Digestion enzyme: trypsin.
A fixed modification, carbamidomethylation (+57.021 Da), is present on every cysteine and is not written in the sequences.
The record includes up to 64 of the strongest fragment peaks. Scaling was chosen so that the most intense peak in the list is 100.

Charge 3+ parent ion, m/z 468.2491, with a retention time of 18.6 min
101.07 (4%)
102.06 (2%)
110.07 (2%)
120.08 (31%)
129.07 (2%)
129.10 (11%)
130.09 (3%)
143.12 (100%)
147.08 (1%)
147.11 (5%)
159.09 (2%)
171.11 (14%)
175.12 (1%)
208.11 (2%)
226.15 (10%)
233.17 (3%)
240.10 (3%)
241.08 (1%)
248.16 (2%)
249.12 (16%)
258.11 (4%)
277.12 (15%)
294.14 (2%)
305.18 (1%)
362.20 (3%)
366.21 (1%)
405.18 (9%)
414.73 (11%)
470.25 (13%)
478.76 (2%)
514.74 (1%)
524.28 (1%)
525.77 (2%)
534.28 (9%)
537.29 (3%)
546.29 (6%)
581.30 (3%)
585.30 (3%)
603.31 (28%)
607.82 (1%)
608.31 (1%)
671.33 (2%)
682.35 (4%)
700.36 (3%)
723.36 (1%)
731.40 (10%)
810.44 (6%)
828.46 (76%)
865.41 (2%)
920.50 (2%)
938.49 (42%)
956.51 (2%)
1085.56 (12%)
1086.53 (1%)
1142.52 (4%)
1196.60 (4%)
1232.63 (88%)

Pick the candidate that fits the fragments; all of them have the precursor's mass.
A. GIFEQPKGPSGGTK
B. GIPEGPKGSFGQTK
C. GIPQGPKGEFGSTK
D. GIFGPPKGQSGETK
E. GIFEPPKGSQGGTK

Answer: A
The counts of b and y ions that match are 15 for A, 4 for B, 4 for C, 5 for D and 9 for E.

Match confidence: near certain
Peaks accounted for: 102.06 -> immonium E, 120.08 -> immonium F, 129.10 -> y1-H2O, 130.09 -> y1-NH3, 143.12 -> a2, 147.11 -> y1, 171.11 -> b2, 226.15 -> PK internal, 240.10 -> EQ-H2O internal, 248.16 -> y2, 249.12 -> FE-CO internal, 258.11 -> EQ internal, 277.12 -> FE internal, 305.18 -> y3, 362.20 -> y4, 366.21 -> y8²⁺, 405.18 -> FEQ internal, 414.73 -> y9²⁺, 470.25 -> y10-NH3²⁺, 478.76 -> y10²⁺, 524.28 -> PKGPSG internal, 534.28 -> y11-H2O²⁺, 546.29 -> y6, 585.30 -> y7-H2O, 603.31 -> y7, 607.82 -> y12-H2O²⁺, 608.31 -> y12-NH3²⁺, 731.40 -> y8, 810.44 -> y9-H2O, 828.46 -> y9, 956.51 -> y10, 1085.56 -> y11, 1232.63 -> y12